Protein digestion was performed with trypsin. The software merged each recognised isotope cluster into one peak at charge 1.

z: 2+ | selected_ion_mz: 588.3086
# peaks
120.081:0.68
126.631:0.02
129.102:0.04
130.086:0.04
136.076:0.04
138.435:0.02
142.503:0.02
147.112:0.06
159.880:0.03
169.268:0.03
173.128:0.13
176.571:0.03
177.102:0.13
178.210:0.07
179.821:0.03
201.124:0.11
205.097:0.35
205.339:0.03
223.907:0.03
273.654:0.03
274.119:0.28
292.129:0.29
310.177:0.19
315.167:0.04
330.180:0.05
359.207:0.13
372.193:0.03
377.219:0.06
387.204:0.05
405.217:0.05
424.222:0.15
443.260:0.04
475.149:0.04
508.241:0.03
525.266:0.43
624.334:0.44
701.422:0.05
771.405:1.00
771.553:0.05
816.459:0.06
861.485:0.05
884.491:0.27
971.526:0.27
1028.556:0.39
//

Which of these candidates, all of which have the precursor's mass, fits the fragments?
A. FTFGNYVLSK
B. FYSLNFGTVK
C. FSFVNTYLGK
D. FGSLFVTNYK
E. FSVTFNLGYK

Candidate D, FGSLFVTNYK. Series b and y, matched ions: 2 for A, 2 for B, 2 for C, 12 for D and 3 for E.

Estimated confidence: 99%
Matched peaks: 120.081 (imm F), 129.102 (y1-H2O+), 130.086 (y1-NH3+), 136.076 (imm Y), 147.112 (y1+), 173.128 (int(SL-CO)), 177.102 (a2+), 201.124 (int(SL)), 205.097 (b2+), 274.119 (b3-H2O+), 292.129 (b3+), 310.177 (y2+), 315.167 (int(VTN)), 377.219 (a4+), 387.204 (b4-H2O+), 405.217 (b4+), 424.222 (y3+), 508.241 (y4-NH3+), 525.266 (y4+), 624.334 (y5+), 771.405 (y6+), 884.491 (y7+), 971.526 (y8+), 1028.556 (y9+)